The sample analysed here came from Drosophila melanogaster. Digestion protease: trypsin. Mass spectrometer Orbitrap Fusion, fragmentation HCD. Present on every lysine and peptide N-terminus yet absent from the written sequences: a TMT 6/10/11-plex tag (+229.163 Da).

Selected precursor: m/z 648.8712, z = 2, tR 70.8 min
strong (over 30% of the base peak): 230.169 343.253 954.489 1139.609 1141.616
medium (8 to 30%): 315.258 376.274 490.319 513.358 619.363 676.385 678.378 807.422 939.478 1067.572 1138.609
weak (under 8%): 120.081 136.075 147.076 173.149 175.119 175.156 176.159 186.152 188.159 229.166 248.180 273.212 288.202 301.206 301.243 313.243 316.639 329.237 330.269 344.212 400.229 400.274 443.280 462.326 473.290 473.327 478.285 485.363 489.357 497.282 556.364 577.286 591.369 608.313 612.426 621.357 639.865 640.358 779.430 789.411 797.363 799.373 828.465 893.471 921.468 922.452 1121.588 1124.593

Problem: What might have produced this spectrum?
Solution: LFEGMNK (99%)

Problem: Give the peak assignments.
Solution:
y1 376.27
y3 621.36
y4 678.38
y6 954.49
b1 343.25
b2 490.32
b3 619.36
b4 676.39
b5 807.42
b6 921.47
y2-NH3 473.29
b5-H2O 789.41
a1 315.26
a2 462.33
a3 591.37
a5 779.43
a6 893.47
precursor-H2O²⁺ 639.87
precursor-NH3²⁺ 640.36
immonium F 120.08
tag ion 230.17